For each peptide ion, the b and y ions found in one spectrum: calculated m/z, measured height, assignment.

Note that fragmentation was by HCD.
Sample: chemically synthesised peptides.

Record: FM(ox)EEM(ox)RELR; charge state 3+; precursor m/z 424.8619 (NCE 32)
175.119	460	y1
287.177	106	y4++
288.203	999	y2
295.111	149	b2
360.695	368	y5++
417.246	175	y3
424.154	51	b3
425.216	237	y6++
489.737	945	y7++
553.196	15	b4
563.255	525	y8++

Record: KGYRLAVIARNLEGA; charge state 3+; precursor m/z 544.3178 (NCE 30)
147.076	432	y2
276.119	23	y3
309.690	9	b5++
345.208	72	b6++
394.742	162	b7++
422.238	29	y8++
451.285	63	b8++
486.803	22	b9++
564.854	19	b10++
618.372	15	b5
621.875	78	b11++
659.347	59	y6
678.417	178	b12++
689.409	44	b6
723.415	86	y13++
730.384	266	y7
742.938	832	b13++
751.926	999	y14++
771.449	326	b14++
788.478	111	b7
843.468	187	y8
901.562	10	b8
942.537	45	y9
1013.574	11	y10

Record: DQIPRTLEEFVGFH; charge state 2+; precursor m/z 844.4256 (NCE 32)
156.077	999	y1
244.093	199	b2
303.145	189	y2
357.177	39	b3
360.167	323	y3
459.235	93	y4
477.256	8	b8++
541.777	42	b9++
606.303	52	y5
610.331	18	b5
615.312	24	b10++
664.846	12	b11++
666.341	68	y11++
693.357	20	b12++
711.378	8	b6
722.883	18	y12++
735.346	24	y6
786.912	172	y13++
824.462	18	b7
864.389	8	y7
953.505	60	b8
977.473	6	y8
1082.548	150	b9
1229.616	96	b10
1328.684	88	b11
1331.674	35	y11
1385.706	102	b12
1532.774	61	b13

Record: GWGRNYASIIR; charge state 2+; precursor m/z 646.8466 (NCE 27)
175.119	999	y1
244.108	260	b2
288.203	85	y2
401.287	60	y3
457.231	151	b4
488.319	86	y4
503.249	62	b9++
525.296	84	y9++
559.356	197	y5
571.274	68	b5
618.336	137	y10++
722.420	145	y6
805.374	98	b7
836.462	267	y7
892.406	170	b8
1005.490	437	b9
1118.574	532	b10

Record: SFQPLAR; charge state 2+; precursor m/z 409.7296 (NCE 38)
175.119	406	y1
228.650	27	y4++
235.108	104	b2
246.156	178	y2
359.240	142	y3
363.166	12	b3
456.293	999	y4
584.352	189	y5

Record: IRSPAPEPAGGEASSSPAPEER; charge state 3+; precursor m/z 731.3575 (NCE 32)
175.119	86	y1
265.632	53	y4++
270.192	38	b2
301.151	8	y5++
304.162	124	y2
311.687	35	b6++
349.677	131	y6++
357.224	43	b3
376.208	28	b7++
393.193	34	y7++
424.735	56	b8++
433.204	18	y3
454.277	4	b4
460.253	32	b9++
488.764	36	b10++
517.275	89	b11++
525.314	360	b5
530.257	345	y4
581.796	95	b12++
601.294	103	y5
617.315	79	b13++
622.367	26	b6
660.831	42	b14++
698.347	999	y6
704.347	16	b15++
721.331	97	y15++
747.863	21	b16++
751.410	803	b7
785.379	323	y7
834.379	12	y17++
848.462	11	b8
872.411	361	y8
919.500	157	b9
959.443	407	y9
976.521	86	b10
1030.480	220	y10
1033.542	90	b11
1159.523	40	y11
1162.585	121	b12
1216.544	37	y12
1233.622	37	b13
1273.566	100	y13
1320.654	19	b14
1344.603	30	y14
1407.686	12	b15
1441.655	24	y15
1494.718	24	b16
1662.808	5	b18

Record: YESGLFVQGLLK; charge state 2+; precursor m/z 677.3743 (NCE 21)
147.113	127	y1
260.197	212	y2
293.113	999	b2
373.281	25	y3
380.145	163	b3
402.753	6	y7++
430.302	192	y4
437.167	46	b4
459.295	8	y8++
531.321	91	y10++
550.251	224	b5
558.361	178	y5
595.843	36	y11++
657.429	241	y6
697.319	98	b6
796.388	74	b7
804.498	513	y7
917.582	82	y8
924.446	56	b8
974.603	169	y9
981.468	9	b9
1061.635	869	y10
1094.552	79	b10
1190.678	51	y11
1207.636	61	b11